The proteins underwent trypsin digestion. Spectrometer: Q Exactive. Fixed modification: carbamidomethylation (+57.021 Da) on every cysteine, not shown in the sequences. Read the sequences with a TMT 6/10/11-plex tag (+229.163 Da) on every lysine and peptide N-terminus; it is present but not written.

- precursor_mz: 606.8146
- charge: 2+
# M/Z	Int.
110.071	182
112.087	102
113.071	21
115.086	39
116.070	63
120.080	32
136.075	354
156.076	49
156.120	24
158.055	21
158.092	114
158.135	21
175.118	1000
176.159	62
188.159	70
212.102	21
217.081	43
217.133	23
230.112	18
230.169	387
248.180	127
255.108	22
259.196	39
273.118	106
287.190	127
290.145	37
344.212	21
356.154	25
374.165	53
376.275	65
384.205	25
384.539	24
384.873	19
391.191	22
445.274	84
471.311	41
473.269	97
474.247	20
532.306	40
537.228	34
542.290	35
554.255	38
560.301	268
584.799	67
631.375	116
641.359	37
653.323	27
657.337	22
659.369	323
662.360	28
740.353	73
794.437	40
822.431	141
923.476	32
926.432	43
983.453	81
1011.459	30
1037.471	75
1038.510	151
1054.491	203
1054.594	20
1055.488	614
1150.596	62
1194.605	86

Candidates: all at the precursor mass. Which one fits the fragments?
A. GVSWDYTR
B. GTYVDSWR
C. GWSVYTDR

Best fit: C
b and y ion matches: 6 for A, 4 for B and 14 for C.

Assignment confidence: 99%
Ions assigned:
ion	m/z
y1	175.12
y2	290.15
y3	391.19
y4	554.26
y5	653.32
y6	740.35
y7	926.43
b1	287.19
b2	473.27
b3	560.30
b4	659.37
b5	822.43
b6	923.48
b7	1038.51
y1-NH3	158.09
y2-NH3	273.12
y3-NH3	374.17
y4-NH3	537.23
b3-H2O	542.29
b4-H2O	641.36
a1	259.20
a2	445.27
a3	532.31
a4	631.38
a5	794.44
int TD	217.08
immonium R-NH3	112.09
immonium Y	136.08
whole tag	230.17